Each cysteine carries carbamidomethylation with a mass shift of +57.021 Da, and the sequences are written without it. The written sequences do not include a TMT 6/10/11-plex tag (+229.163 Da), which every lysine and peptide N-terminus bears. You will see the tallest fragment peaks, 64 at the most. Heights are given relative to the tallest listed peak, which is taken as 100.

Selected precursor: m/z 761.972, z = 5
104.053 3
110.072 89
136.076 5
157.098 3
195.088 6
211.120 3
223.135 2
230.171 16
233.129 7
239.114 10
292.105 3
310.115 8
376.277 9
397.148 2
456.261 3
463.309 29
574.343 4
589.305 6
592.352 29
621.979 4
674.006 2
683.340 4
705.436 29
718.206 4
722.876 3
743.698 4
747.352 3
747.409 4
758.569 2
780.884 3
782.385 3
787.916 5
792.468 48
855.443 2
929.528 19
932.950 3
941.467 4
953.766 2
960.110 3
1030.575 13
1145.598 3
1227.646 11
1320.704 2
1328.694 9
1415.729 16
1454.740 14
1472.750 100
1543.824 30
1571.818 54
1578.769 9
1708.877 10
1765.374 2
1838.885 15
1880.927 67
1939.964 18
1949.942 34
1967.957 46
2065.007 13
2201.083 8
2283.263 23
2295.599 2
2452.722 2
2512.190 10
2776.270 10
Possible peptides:
  SKYCTETSGVHGDSPYGSGTMDTHSLESK (99%)
Calculated mass: 3804.8180 Da
Backbone bonds with an ion: 19 of 28
From protein: Supervillin (SVIL, O95425)
Neutral mass: 3804.824 Da
Interpreted peaks: 104.053 -> immonium M | 110.072 -> immonium H | 136.076 -> immonium Y | 157.098 -> int GV | 195.088 -> int HG | 211.120 -> int TH-28 | 230.171 -> whole tag | 239.114 -> int TH | 310.115 -> int HGD | 376.277 -> y1 | 397.148 -> int HGDS | 456.261 -> y6-18(2+) | 463.309 -> y2 | 574.343 -> y3-18 | 589.305 -> b12(3+) | 592.352 -> y3 | 705.436 -> y4 | 758.569 -> prec-17(5+) | 780.884 -> y13-18(2+) | 792.468 -> y5 | 929.528 -> y6 | 1030.575 -> y7 | 1145.598 -> y8 | 1227.646 -> b6 | 1328.694 -> b7 | 1415.729 -> b8 | 1454.740 -> b9-18 | 1472.750 -> b9 | 1543.824 -> a10 | 1571.818 -> b10 | 1578.769 -> y13 | 1708.877 -> b11 | 1838.885 -> y15 | 1880.927 -> b13 | 1939.964 -> a14 | 1949.942 -> b14-18 | 1967.957 -> b14 | 2065.007 -> b15 | 2512.190 -> b20-18 | 2776.270 -> b22

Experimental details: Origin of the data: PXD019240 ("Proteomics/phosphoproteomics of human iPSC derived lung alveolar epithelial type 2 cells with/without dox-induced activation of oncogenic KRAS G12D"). The sample material stems from Homo sapiens. The peptides result from digestion with trypsin. Instrument = Q Exactive HF-X. The software merged each recognised isotope cluster into one peak at charge 1.